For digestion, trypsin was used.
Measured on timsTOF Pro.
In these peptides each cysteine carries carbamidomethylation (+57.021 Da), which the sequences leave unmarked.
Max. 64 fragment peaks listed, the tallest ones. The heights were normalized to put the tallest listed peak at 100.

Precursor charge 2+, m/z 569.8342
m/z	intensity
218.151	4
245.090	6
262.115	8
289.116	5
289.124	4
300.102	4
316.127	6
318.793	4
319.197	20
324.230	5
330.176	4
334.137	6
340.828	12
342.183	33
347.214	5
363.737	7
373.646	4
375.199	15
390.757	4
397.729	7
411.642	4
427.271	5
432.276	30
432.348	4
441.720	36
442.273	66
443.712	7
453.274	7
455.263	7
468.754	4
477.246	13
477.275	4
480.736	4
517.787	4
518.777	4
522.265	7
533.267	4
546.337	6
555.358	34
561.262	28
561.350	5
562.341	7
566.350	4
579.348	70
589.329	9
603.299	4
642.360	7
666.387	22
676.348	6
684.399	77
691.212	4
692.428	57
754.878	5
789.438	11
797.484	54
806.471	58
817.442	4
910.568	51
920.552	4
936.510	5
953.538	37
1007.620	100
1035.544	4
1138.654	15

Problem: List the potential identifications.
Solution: {"MPLIELGPLR": 0.99}

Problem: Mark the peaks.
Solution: 342.183 (b3) | 427.271 (a4) | 442.273 (y4) | 455.263 (b4) | 555.358 (y5) | 566.350 (int(PLIEL)) | 666.387 (y6-H2O) | 684.399 (y6) | 797.484 (y7) | 910.568 (y8) | 1007.620 (y9) | 1138.654 (precursor)
Likely interfering peptide: DAFNIFLTAK [z=2] - 319.197 (y3) | 334.137 (b3) | 432.276 (y4) | 561.262 (b5) | 579.348 (y5) | 692.428 (y6) | 806.471 (y7) | 953.538 (y8)